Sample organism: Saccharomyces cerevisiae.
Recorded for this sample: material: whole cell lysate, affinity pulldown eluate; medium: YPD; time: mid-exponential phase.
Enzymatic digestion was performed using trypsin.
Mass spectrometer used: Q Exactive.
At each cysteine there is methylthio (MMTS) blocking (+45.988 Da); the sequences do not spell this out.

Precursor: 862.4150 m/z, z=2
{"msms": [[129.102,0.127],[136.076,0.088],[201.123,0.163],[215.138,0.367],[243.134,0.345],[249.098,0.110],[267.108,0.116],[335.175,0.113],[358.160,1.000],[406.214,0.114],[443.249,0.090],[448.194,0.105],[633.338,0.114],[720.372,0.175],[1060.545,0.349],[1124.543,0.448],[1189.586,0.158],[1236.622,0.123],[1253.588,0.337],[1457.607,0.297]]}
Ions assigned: [(335.175, "y3"), (406.214, "y4"), (633.338, "y6"), (720.372, "y7"), (1124.543, "y11"), (1253.588, "y12"), (243.134, "b2"), (358.160, "b3"), (129.102, "y1-H2O"), (1060.545, "y11-CH4SO"), (1189.586, "y12-CH4SO"), (215.138, "a2")]
ID: IEDIEGTM[Oxidation]VSNLAGMK
Match confidence: 0.99
Runners-up: none in contention
Modified residues: oxidation on M8 | Calculated monoisotopic mass: 1722.8168 Da | Mass error: -0.8 ppm | Share of listed intensity explained: 77% | Backbone bonds with an ion: 8 of 15 | Protein match: Glucose-6-phosphate 1-epimerase (YMR099C, Q03161) | Species: Saccharomyces cerevisiae | Neutral mass: 1722.815 Da | Order not shown by the fragments: I1-E2, G6-V9, N11-L12, G14-K16